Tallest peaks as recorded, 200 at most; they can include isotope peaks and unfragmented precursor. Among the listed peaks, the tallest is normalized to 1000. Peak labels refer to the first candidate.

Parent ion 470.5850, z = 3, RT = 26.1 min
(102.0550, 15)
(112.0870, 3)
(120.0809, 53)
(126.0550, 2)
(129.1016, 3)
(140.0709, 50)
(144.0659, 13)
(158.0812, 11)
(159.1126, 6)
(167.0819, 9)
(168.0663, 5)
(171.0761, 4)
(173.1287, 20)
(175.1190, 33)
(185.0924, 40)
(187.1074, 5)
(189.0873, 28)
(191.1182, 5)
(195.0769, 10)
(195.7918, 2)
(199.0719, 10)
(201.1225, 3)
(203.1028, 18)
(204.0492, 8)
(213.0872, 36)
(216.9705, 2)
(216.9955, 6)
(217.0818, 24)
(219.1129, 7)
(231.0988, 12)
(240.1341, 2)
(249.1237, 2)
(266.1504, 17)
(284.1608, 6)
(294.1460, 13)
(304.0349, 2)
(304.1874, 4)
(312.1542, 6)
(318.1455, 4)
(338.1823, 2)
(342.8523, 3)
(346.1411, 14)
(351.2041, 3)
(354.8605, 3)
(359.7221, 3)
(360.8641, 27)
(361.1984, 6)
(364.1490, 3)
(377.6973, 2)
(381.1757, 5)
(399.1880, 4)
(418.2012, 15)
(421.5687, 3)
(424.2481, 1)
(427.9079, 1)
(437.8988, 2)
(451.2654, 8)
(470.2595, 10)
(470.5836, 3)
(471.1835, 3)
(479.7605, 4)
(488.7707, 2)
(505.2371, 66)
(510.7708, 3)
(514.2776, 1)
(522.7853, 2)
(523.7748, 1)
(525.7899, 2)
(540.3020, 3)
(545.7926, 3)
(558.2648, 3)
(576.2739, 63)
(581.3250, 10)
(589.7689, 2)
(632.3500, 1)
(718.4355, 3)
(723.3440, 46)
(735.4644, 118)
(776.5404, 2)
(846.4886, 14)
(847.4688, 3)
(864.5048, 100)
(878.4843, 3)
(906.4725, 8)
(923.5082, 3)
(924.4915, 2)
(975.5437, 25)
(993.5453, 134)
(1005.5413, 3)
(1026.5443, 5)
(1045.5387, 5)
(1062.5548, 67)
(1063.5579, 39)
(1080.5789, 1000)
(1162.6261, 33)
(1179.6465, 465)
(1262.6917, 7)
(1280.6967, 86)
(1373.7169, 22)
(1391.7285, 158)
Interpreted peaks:
m/z 175.12: y1 +R
m/z 338.18: y2 +Y
m/z 451.27: y3 +I
m/z 304.19: y4++ +R
m/z 735.46: y5 +K
m/z 864.50: y6 +E
m/z 993.55: y7 +E
m/z 1080.58: y8 +S
m/z 360.86: y8+++
m/z 1179.65: y9 +V
m/z 1280.70: y10 +T
m/z 231.10: b2 +ET
m/z 718.44: y5-NH3
m/z 359.72: y5-NH3++
m/z 846.49: y6-H2O
m/z 975.54: y7-H2O
m/z 1162.63: y9-NH3
m/z 581.33: y9-H2O++
m/z 1262.69: y10-H2O
m/z 213.09: b2-H2O
m/z 312.15: b3-H2O
m/z 399.19: b4-H2O
m/z 102.06: a1
m/z 203.10: a2
m/z 470.58: prec+++
m/z 159.11: int VS-CO
m/z 173.13: int TV-CO
m/z 187.11: int VS
m/z 189.09: int SE-CO
m/z 199.07: int SE-H2O
m/z 201.12: int TV
m/z 217.08: int SE
m/z 112.09: Imm-R-NH3
m/z 361.20: y8+++ isotope
Interpretation: ETVSEEKRIYR, almost certain, 99%
Elemental formula: C60H100N18O21
Theoretical neutral mass: 1408.7310 Da
Precursor error: +1.5 ppm
Explained intensity: 72%
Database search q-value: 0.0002
Measured neutral mass: 1408.733 Da

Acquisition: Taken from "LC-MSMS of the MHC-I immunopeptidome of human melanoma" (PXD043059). The sample was prepared from Homo sapiens. Sample details: extract: MHC class I immunoprecipitated peptides. Digestion enzyme: none used. Acquired on orbitrap.